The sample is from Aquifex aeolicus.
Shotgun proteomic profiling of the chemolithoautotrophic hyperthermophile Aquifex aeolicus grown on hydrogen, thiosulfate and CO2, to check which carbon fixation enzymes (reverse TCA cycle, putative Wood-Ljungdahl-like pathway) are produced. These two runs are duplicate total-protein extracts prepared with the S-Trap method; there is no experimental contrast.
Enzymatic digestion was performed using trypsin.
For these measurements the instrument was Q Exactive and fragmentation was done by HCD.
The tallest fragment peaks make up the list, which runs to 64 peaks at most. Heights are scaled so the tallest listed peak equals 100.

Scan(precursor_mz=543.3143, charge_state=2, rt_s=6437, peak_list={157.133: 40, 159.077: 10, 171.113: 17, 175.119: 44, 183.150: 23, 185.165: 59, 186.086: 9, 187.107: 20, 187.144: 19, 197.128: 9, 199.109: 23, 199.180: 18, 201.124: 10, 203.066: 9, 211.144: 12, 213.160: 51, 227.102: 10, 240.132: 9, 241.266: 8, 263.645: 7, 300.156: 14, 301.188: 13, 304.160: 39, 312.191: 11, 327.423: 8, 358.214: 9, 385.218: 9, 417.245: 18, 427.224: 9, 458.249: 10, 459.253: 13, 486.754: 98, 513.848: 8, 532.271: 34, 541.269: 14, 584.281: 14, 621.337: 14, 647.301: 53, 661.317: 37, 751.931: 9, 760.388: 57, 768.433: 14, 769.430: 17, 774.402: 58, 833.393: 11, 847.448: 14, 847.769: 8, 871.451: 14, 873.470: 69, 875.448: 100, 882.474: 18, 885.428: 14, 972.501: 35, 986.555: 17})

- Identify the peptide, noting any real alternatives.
  VLIIDIDER [0.99]

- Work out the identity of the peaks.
  - 175.119: y1
- 185.165: a2
- 213.160: b2
- 304.160: y2
- 532.271: y4
- 647.301: y5
- 760.388: y6
- 873.470: y7
- 986.555: y8
Another precursor seems to contribute: LPTLEDLER (2+), giving b2 211.144, b3 312.191, y3 417.245, y5 661.317, y6 774.402, y7 875.448, y8 972.501